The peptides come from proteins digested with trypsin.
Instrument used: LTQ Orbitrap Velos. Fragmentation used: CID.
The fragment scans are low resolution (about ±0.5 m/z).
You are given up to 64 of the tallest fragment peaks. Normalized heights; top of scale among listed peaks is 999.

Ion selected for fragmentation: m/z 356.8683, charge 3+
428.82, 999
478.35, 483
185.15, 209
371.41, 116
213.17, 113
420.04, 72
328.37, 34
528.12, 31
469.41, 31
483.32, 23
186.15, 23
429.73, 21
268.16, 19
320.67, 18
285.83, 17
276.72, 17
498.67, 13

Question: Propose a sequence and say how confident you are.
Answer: LVDTGDK[Label:13C(6)15N(2)]FR[Label:13C(6)15N(4)], probability 98%

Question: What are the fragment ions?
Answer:
mz,ion
185.15,y1
371.41,y6(2+)
428.82,y7(2+)
478.35,y8(2+)
213.17,b2
328.37,b3
469.41,y8-18(2+)

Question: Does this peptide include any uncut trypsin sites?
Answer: Zero.